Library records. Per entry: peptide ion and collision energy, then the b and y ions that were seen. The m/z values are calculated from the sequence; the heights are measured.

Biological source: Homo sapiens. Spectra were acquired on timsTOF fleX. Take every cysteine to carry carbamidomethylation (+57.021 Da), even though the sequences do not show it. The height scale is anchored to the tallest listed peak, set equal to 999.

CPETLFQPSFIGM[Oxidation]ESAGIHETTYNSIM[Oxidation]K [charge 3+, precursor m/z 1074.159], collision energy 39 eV
387.133(531) b3|601.265(607) b5|676.829(999) y11 2+|876.392(569) b7|973.466(619) y8|1173.043(493) y21 2+|1310.607(961) y23 2+

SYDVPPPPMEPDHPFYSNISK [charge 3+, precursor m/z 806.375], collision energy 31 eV
366.130(143) b3|465.198(737) b4|478.248(280) y8 2+|548.304(51) y5|562.251(234) b5|659.304(228) b6|756.356(268) b7|879.911(57) y15 2+
928.438(817) y16 2+|976.964(999) y17 2+|1026.498(474) y18 2+|1084.012(354) y19 2+

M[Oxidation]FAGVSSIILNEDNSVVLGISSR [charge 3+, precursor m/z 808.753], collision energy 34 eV
262.151(179) y2|349.183(432) y3|519.289(500) y5|522.238(283) b5|609.270(142) b6|632.373(403) y6|695.352(999) y13 2+|731.441(432) y7
751.894(432) y14 2+|808.436(619) y15 2+|809.386(358) b8|830.509(306) y8|917.541(373) y9|922.470(89) b9|1035.554(552) b10|1146.611(157) y11
1275.654(261) y12

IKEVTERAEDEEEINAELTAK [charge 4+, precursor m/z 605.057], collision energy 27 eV
319.198(407) y3|432.282(233) y4|561.324(562) y5|632.361(699) y6|650.823(582) b11 2+|715.344(727) b12 2+|746.404(999) y7|779.865(718) b13 2+
836.407(699) b14 2+|856.489(204) b7|859.488(242) y8|928.947(543) b16 2+

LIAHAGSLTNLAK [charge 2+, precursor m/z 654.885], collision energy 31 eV
435.271(999) b4|506.309(614) b5|546.325(757) y5|650.362(742) b7|746.441(442) y7|803.462(557) y8|864.494(585) b9|874.499(342) y9
978.537(128) b10|1011.558(342) y10|1082.595(657) y11|1091.621(614) b11

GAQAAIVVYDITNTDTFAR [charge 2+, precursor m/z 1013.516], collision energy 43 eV
257.124(607) b3|328.162(451) b4|393.224(244) y3|399.199(880) b5|494.272(599) y4|512.283(621) b6|609.299(289) y5|611.351(681) b7
710.347(377) y6|710.420(999) b8|824.390(289) y7|873.483(747) b9|925.437(392) y8|988.510(259) b10|1038.521(296) y9|1101.594(155) b11
1153.548(777) y10|1202.642(363) b12|1316.612(333) y11|1415.680(333) y12|1417.732(141) b14|1514.749(141) y13|1627.833(333) y14|1633.807(81) b16

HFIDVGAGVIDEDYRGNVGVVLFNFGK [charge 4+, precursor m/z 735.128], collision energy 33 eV
448.735(746) b9 2+|513.246(999) b4|612.314(734) y5|669.336(638) b6|725.398(120) y6|740.373(686) b7|785.430(710) y14 2+|797.394(879) b8
824.466(144) y7|896.462(626) b9|907.465(650) y16 2+|964.979(120) y17 2+|980.556(614) y9|1007.984(831) b19 2+|1021.521(819) y18 2+|1057.519(470) b20 2+
1079.625(566) y10|1193.668(229) y11

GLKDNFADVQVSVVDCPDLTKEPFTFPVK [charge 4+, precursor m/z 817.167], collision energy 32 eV
343.234(436) y3|414.235(310) b4|480.743(386) b9 2+|528.278(360) b5|544.772(563) b10 2+|591.350(63) y5|594.306(392) b11 2+|637.822(417) b12 2+
675.346(70) b6|687.357(493) b13 2+|736.891(461) b14 2+|746.383(480) b7|759.914(278) y13 2+|794.404(493) b15 2+|835.471(360) y7|861.410(373) b8
897.443(278) y15 2+|946.977(474) y16 2+|960.479(183) b9|964.514(183) y8|996.511(588) y17 2+|1040.027(999) y18 2+|1087.525(386) b20 2+|1088.537(493) b10
1089.561(360) y19 2+|1153.590(461) y20 2+|1187.605(164) b11|1462.213(57) b26 2+

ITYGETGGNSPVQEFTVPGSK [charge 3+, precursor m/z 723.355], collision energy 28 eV
368.205(742) y7 2+|388.219(566) y4|487.287(999) y5|496.756(690) y9 2+|564.266(742) b5|588.335(583) y6|594.817(866) y11 2+|638.333(778) y12 2+
665.314(548) b6|722.336(203) b7|723.865(575) y14 2+|735.404(416) y7|752.376(521) y15 2+|802.899(707) y16 2+|864.446(416) y8|893.400(354) b9
895.931(672) y18 2+|977.463(742) y19 2+|980.432(230) b10|992.505(742) y9|1077.485(530) b11|1091.573(292) y10|1176.553(460) b12|1188.626(80) y11
1304.612(239) b13|1433.654(318) b14

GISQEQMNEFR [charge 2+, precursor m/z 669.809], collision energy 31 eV
515.246(999) b5|565.273(602) y4|643.305(794) b6|696.313(359) y5|774.345(833) b7|824.372(807) y6|888.388(461) b8|953.415(743) y7
1081.473(807) y8|1168.505(410) y9

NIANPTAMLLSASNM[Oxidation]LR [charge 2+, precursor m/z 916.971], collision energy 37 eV
611.315(150) b6|636.313(848) y5|682.352(534) b7|707.350(862) y6|794.383(301) y7|907.467(807) y8|926.476(274) b9|1020.551(547) y9
1126.593(438) b11|1151.591(999) y10|1222.628(616) y11|1420.729(766) y13

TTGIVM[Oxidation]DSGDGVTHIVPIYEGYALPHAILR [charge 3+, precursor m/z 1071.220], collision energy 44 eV
353.722(824) y6 2+|373.208(662) b4|527.314(787) y9 2+|609.383(425) y5|620.346(599) y11 2+|701.878(724) y12 2+|706.436(749) y6|806.946(999) y14 2+
819.520(262) y7|890.557(112) y8|986.988(624) b19 2+|1110.642(112) y10|1370.692(524) y25 2+

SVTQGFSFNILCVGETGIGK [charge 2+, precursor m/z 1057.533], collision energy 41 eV
416.214(611) b4|475.287(655) y5|604.330(522) y6|620.304(777) b6|661.352(766) y7|707.336(500) b7|760.420(744) y8|920.451(677) y9
1033.535(488) y10|1081.531(122) b10|1260.662(999) y12|1698.852(466) y16

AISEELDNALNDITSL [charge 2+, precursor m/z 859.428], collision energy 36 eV
272.160(523) b3|320.182(602) y3|401.203(444) b4|433.266(983) y4|530.246(460) b5|643.330(999) b6|758.357(602) b7|775.420(666) y7
872.400(840) b8|943.437(507) b9|960.500(729) y9|1056.521(714) b10|1075.527(682) y10|1170.564(365) b11|1285.591(729) b12|1398.675(539) b13
1499.722(174) b14